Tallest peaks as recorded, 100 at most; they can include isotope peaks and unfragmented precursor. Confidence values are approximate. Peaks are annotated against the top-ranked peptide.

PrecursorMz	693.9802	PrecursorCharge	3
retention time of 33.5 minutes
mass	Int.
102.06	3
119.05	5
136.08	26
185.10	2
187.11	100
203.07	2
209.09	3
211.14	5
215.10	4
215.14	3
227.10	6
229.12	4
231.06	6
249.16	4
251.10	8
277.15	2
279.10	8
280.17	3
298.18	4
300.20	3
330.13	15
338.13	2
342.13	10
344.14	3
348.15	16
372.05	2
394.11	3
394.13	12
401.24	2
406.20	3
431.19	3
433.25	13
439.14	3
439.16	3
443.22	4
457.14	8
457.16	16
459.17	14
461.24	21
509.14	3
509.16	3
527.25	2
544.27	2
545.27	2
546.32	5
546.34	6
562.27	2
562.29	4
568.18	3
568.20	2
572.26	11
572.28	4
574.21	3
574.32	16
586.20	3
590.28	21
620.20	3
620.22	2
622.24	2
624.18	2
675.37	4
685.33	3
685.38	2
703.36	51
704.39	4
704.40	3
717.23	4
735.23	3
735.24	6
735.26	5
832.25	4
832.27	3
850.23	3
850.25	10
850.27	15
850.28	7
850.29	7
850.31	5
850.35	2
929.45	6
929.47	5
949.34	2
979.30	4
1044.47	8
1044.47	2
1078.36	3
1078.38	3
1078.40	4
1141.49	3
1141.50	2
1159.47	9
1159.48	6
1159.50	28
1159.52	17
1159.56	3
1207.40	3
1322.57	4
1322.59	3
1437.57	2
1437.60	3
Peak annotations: 187.11: y2, 211.14: b2, 280.17: b3-H2O, 298.18: b3, 330.13: internal DDV, 342.13: internal PED, 394.13: internal DDY, 443.22: b4-H2O, 457.16: internal PEDD, 459.17: internal DDVE, 461.24: b4, 574.32: b5, 620.22: internal PEDDY, 675.37: a6, 703.36: b6, 929.47: b8, 1044.47: b9, 1141.50: b10-H2O, 1159.52: b10, 1322.59: b11, 1437.60: b12
First choice: IPSYIEPEDDYDDVEIPA - very strong, 99%
Elemental formula: C93H134N18O36
Theoretical neutral mass: 2078.9208 Da
Mass error: -1.0 ppm
Explained intensity: 43%
Backbone bonds with an ion: 11 of 17
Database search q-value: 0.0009
Organism: Homo sapiens
Measured neutral mass: 2078.919 Da
Order not fixed by the main ion series: I1-P2, P7-E8, D13-I16, P17-A18

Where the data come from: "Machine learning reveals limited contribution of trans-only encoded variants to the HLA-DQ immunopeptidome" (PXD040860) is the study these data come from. Derived from Homo sapiens. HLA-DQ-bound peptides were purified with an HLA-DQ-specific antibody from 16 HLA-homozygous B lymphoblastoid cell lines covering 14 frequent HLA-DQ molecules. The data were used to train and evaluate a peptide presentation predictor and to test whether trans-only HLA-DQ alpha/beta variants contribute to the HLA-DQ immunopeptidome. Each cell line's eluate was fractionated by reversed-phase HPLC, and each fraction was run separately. Recorded for this sample: run type: fraction series; strain: IHW09084; material: HLA-homozygous B lymphoblastoid cells; medium: RPMI with 15% fetal bovine serum and sodium pyruvate; extract: HLA-DQ-bound peptides (SPVL3 antibody affinity eluate); fraction: RP-HPLC fraction 23. These peptides were analyzed without prior protease digestion. Spectra were acquired on TripleTOF 5600.